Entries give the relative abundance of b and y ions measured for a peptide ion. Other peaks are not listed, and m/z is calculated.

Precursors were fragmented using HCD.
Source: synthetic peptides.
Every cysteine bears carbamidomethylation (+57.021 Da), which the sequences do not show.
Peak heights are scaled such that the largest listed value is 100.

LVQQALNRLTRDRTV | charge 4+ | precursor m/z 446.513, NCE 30
213.16 4 b2
375.24 1 y3
438.92 2 y11+++
481.61 10 y12+++
524.30 100 y13+++
557.32 43 y14+++
657.88 1 y11++

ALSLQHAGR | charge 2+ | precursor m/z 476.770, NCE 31
175.12 7 y1
185.13 27 b2
220.62 4 y4++
232.14 9 y2
272.16 23 b3
284.65 5 y5++
303.18 20 y3
341.19 12 y6++
384.71 52 y7++
440.24 55 y4
441.25 24 y8++
568.30 54 y5
681.38 25 y6
768.41 100 y7
881.50 1 y8

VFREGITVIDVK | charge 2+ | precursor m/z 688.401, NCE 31
147.11 40 y1
246.18 76 y2
361.21 17 y3
402.22 3 b7++
403.25 4 b3
451.76 6 b8++
474.29 9 y4
508.30 2 b9++
532.29 2 b4
565.81 11 b10++
573.36 2 y5
589.31 1 b5
674.41 5 y6
702.39 8 b6
803.44 14 b7
844.51 1 y8
902.51 25 b8
973.56 2 y9
1015.59 12 b9
1130.62 100 b10
1229.69 13 b11

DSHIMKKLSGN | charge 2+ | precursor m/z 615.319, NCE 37
133.06 26 y1
190.08 14 y2
203.07 2 b2
277.11 11 y3
340.13 100 b3
390.20 5 y4
420.72 4 b7++
445.76 1 y8++
453.21 34 b4
477.27 6 b8++
514.29 20 y9++
518.29 21 y5
520.78 5 b9++
549.29 7 b10++
557.81 7 y10++
584.25 9 b5
646.39 17 y6
712.34 4 b6
777.43 33 y7
840.44 4 b7
890.51 15 y8
953.52 3 b8

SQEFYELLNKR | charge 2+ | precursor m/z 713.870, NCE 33
175.12 36 y1
216.10 100 b2
303.21 6 y2
345.14 55 b3
417.26 19 y3
468.27 6 y7++
492.21 7 b4
530.34 25 y4
541.80 11 y8++
606.32 15 y9++
643.42 38 y5
655.27 4 b5
670.35 3 y10++
772.47 59 y6
935.53 80 y7
1082.60 67 y8
1211.64 69 y9

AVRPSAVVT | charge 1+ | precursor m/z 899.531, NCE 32
171.11 8 b2
327.21 100 b3
511.30 3 b5
573.32 21 y6
582.34 6 b6
681.40 16 b7
729.43 5 y7
780.47 45 b8

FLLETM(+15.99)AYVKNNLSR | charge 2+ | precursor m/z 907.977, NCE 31
175.12 49 y1
261.16 100 b2
374.24 33 b3
489.28 12 y4
503.29 14 b4
603.32 33 y5
606.31 16 y10++
656.84 41 y11++
721.36 21 y12++
731.42 71 y6
751.37 11 b6
777.90 35 y13++
822.41 10 b7
830.48 51 y7
834.44 21 y14++
993.55 64 y8
1064.58 76 y9
1211.62 18 y10
1312.67 28 y11
1441.71 15 y12
1554.79 15 y13